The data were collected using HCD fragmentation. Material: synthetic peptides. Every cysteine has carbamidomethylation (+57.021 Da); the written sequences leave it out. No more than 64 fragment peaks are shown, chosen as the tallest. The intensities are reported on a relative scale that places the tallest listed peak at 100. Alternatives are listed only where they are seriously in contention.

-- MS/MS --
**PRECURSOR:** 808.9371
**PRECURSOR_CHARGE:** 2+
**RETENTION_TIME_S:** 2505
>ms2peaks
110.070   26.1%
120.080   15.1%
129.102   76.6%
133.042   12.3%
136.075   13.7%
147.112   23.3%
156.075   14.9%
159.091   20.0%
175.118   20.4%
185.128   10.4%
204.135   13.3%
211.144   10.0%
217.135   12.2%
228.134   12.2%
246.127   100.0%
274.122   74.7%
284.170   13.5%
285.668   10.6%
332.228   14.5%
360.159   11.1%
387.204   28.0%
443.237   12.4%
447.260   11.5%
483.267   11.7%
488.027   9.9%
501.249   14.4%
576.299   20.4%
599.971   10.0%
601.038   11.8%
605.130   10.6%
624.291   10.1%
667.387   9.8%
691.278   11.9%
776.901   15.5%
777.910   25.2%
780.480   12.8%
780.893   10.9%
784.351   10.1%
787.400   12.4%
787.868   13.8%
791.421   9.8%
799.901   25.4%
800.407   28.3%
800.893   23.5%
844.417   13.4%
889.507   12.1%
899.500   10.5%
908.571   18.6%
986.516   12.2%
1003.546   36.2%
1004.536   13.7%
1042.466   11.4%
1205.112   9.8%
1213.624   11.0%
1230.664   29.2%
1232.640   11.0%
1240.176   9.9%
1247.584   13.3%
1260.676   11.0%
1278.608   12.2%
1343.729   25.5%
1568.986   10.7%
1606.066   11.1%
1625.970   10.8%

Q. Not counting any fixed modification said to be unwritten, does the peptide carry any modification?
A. Negative.

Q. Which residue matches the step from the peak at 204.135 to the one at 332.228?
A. The spacing comes out at 128.093. That corresponds to lysine (K), residue mass 128.095.

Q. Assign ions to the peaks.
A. 147.112 (y1), 204.135 (y2), 332.228 (y3), 447.260 (y4), 576.299 (y5), 889.507 (y8), 1003.546 (y9), 1230.664 (y11), 1343.729 (y12), 274.122 (b2), 387.204 (b3), 501.249 (b4), 129.102 (y1-H2O), 986.516 (y9-NH3), 1213.624 (y11-NH3), 133.042 (a1), 246.127 (a2)

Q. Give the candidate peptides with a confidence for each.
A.
1. CLININTLVEDKGK (99%)

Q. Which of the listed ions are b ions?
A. b2, b3 and b4.

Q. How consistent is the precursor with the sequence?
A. The calculated m/z comes out at 808.9374, for an error of -0.4 ppm.

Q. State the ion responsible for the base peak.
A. The peak at m/z 246.127 is a2: the first 2 residues (CL), charge 1+, minus CO.